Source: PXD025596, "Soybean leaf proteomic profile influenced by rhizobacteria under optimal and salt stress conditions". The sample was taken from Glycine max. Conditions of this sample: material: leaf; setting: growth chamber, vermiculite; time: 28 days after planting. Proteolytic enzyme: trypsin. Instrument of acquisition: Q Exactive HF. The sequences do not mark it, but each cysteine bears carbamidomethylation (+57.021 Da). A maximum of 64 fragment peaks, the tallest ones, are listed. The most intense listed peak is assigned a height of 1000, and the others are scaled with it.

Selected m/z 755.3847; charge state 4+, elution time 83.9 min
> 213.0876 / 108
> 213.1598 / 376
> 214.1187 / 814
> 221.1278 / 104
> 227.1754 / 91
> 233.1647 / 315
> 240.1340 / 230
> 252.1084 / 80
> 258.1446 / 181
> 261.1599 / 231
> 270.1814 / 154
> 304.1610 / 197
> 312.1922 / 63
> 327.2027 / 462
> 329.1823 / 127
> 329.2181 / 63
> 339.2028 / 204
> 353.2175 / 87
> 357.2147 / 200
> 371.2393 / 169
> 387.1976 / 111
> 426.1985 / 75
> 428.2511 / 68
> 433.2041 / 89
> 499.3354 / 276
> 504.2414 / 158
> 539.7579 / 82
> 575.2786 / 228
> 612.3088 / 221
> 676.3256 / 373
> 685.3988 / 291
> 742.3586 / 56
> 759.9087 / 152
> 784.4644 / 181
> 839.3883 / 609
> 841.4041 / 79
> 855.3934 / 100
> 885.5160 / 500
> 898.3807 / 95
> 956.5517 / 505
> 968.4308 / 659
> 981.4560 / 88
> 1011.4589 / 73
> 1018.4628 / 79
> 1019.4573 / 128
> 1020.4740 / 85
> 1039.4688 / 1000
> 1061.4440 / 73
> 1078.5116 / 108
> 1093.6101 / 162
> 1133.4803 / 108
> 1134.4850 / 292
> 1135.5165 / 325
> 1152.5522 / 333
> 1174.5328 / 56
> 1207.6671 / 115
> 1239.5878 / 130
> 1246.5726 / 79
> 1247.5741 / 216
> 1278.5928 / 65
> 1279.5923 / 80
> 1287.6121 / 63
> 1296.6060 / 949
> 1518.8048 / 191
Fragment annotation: 214.12 [b2], 240.13 [int. TVG-H2O], 258.14 [int. TVG], 327.20 [b3], 329.18 [int. ATVG], 371.24 [y3], 426.20 [int. PDVN], 499.34 [y4], 685.40 [y6], 742.36 [b13-NH3²⁺], 759.91 [y14²⁺], 784.46 [y7], 885.52 [y8], 956.55 [y9], 1093.61 [y10], 1518.80 [y14]
Best match: NVIIWGNHSSTQYPDVNHATVGEKPVR
ID confidence: 90%
Formula: C133H204N40O41; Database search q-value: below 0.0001; Source protein: Malate dehydrogenase (LOC100811402, H2D5S3); Residues: 181-207; Organism: Glycine max; Observed mass: 3017.510 Da; Order taken from the database: N1-V2, I4-Y13, P14-N17, G22-E23, P25-R27
Likely interfering peptide: VIGSLAEYTAAEER (2+), giving 213.16 [b2], 270.18 [b3], 304.16 [y2], 357.21 [b4], 433.20 [y3], 504.24 [y4], 575.28 [y5], 676.33 [y6], 839.39 [y7], 968.43 [y8], 1039.47 [y9], 1152.55 [y10], 1239.59 [y11], 1296.61 [y12]